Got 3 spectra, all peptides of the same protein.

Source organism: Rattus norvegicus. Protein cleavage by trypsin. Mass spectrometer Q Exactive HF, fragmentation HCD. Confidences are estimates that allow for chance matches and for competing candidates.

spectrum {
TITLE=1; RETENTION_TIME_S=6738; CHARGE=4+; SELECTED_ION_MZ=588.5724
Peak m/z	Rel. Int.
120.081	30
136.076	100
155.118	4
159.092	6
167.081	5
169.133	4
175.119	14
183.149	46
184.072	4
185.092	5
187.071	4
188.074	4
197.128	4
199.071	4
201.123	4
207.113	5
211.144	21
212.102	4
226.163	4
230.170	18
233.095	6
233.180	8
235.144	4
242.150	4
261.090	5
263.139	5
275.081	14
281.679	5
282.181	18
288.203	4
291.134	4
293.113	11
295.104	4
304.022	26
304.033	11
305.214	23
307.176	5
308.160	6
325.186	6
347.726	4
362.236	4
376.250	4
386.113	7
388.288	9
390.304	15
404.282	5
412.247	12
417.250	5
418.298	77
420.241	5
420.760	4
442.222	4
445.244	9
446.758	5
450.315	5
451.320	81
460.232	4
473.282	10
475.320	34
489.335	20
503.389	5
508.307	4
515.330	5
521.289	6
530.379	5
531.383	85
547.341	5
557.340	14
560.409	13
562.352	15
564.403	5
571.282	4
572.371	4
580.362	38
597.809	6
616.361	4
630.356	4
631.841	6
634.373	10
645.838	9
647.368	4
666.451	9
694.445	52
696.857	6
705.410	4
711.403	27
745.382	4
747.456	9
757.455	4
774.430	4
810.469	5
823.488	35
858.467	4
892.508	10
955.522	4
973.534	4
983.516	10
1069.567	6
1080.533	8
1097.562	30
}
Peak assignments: 451.32 is y_1 +K(+304.21) | 226.16 is y_1 2+ | 580.36 is y_2 +E | 711.40 is y_3 +M | 810.47 is y_4 +V | 973.53 is y_5 +Y | 418.30 is b_1 +(+304.21)-L | 531.38 is b_2 +L | 694.45 is b_3 +Y | 823.49 is b_4 +E | 983.52 is b_5 +C(+57.02) | 1097.56 is b_6 +N | 562.35 is y_2-H2O | 281.68 is y_2-H2O 2+ | 955.52 is y_5-H2O | 1080.53 is b_6-NH3 | 390.30 is a_1 | 503.39 is a_2 | 666.45 is a_3 | 1069.57 is a_6 | 183.15 is internal-PI-CO | 211.14 is internal-PI | 212.10 is internal-NP | 233.10 is internal-ME-CO | 235.14 is internal-YV-CO | 261.09 is internal-ME | 263.14 is internal-YV | 275.08 is internal-C(+57.02)N | 282.18 is internal-PIA | 293.11 is internal-YE | 325.19 is internal-NPI | 445.24 is internal-PIAY | 136.08 is Imm-Y | 305.21 is whole tag
Candidates, best first:
  (+304.21)-LLYEC(+57.02)NPIAYVMEK(+304.21)	0.99

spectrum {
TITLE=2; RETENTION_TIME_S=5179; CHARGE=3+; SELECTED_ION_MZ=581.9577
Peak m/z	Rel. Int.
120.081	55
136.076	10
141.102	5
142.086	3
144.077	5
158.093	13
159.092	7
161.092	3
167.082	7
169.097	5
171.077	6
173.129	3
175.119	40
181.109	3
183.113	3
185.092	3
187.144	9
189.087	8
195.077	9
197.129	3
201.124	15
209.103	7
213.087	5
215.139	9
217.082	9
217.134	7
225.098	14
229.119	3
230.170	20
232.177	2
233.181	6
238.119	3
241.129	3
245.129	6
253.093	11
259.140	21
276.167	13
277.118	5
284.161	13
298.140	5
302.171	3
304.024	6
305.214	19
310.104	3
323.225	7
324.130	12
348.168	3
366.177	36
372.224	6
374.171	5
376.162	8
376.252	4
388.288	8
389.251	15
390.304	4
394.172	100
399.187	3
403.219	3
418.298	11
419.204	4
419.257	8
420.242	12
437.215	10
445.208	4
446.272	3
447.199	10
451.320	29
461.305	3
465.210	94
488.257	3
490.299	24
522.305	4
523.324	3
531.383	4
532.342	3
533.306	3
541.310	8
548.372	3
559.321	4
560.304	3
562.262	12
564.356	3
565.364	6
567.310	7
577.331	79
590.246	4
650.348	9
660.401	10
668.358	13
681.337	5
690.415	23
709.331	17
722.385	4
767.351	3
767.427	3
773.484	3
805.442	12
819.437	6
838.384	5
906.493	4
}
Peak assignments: 175.12 is y_1 +R | 276.17 is y_2 +T | 389.25 is y_3 +L | 490.30 is y_4 +T | 577.33 is y_5 +S | 690.42 is y_6 +I | 805.44 is y_7 +D | 906.49 is y_8 +T | 142.09 is b_1 +(+42.01)-V | 394.17 is b_3 +DH | 465.21 is b_4 +A | 562.26 is b_5 +P | 709.33 is b_6 +F | 158.09 is y_1-NH3 | 259.14 is y_2-NH3 | 372.22 is y_3-NH3 | 559.32 is y_5-H2O | 560.30 is y_5-NH3 | 376.16 is b_3-H2O | 447.20 is b_4-H2O | 229.12 is a_2 | 366.18 is a_3 | 437.22 is a_4 | 681.34 is a_6 | 141.10 is internal-AP-CO | 161.09 is internal-ST-CO | 169.10 is internal-AP | 171.08 is internal-ST-H2O | 173.13 is internal-IS-CO | 181.11 is internal-HA-CO | 183.11 is internal-IS-H2O | 187.14 is internal-TL-CO | 189.09 is internal-ST | 197.13 is internal-TL-H2O | 201.12 is internal-IS | 209.10 is internal-HA | 215.14 is internal-TL | 217.08 is internal-TD | 217.13 is internal-PF-CO | 225.10 is internal-DH-CO | 245.13 is internal-PF | 253.09 is internal-DH | 277.12 is internal-FE | 284.16 is internal-IST-H2O | 302.17 is internal-IST | 324.13 is internal-DHA | 374.17 is internal-PFE | 403.22 is internal-STLT | 445.21 is internal-APFE | 590.25 is internal-PFETD | 120.08 is Imm-F
Candidates, best first:
  (+42.01)-VDHAPFETDISTLTR	0.99

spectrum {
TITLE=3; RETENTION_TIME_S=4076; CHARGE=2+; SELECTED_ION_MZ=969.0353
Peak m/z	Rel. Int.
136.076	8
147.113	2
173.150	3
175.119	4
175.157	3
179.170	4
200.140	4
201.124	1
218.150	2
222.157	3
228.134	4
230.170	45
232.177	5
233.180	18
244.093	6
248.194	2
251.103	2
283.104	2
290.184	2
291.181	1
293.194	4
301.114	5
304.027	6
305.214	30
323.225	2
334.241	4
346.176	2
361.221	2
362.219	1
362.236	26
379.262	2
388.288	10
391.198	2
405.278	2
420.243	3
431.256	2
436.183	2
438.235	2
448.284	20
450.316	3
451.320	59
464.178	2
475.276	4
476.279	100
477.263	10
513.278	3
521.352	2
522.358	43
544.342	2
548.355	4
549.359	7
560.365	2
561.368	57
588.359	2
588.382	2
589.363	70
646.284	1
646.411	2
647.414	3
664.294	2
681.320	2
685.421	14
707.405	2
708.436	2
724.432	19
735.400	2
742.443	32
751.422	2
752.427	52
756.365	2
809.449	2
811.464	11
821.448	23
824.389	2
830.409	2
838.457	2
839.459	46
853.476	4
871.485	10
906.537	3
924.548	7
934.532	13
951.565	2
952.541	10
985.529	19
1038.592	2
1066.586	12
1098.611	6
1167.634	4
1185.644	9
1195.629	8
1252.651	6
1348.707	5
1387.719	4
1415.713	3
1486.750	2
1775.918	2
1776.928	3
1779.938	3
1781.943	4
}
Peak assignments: 451.32 is y_1 +K(+304.21) | 522.36 is y_2 +A | 685.42 is y_3 +Y | 742.44 is y_4 +G | 871.49 is y_5 +E | 985.53 is y_6 +N | 1098.61 is y_7 +I | 1185.64 is y_8 +S | 1348.71 is y_9 +Y | 362.24 is b_1 +(+304.21)-G | 476.28 is b_2 +N | 589.36 is b_3 +I | 752.43 is b_4 +Y | 839.46 is b_5 +S | 952.54 is b_6 +I | 1066.59 is b_7 +N | 1195.63 is b_8 +E | 1252.65 is b_9 +G | 1415.71 is b_10 +Y | 1486.75 is b_11 +A | 724.43 is y_4-H2O | 853.48 is y_5-H2O | 1167.63 is y_8-H2O | 735.40 is b_4-NH3 | 821.45 is b_5-H2O | 934.53 is b_6-H2O | 334.24 is a_1 | 448.28 is a_2 | 561.37 is a_3 | 811.46 is a_5 | 924.55 is a_6 | 1038.59 is a_7 | 1387.72 is a_10 | 200.14 is internal-NI-CO | 201.12 is internal-SI | 228.13 is internal-NI | 244.09 is internal-NE | 251.10 is internal-YS | 283.10 is internal-NEG-H2O | 301.11 is internal-NEG | 391.20 is internal-NIY | 464.18 is internal-NEGY | 136.08 is Imm-Y | 305.21 is whole tag
Candidates, best first:
  (+304.21)-GNIYSINEGYAK(+304.21)	0.99

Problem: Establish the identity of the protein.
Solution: Fructose-1,6-bisphosphatase 1 (Fbp1, P19112).

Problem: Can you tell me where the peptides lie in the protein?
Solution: VDHAPFETDISTLTR (2-16), GNIYSINEGYAK (207-218), LLYECNPIAYVMEK (278-291).

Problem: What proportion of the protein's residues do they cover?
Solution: Coverage = 41/363 residues = 11%.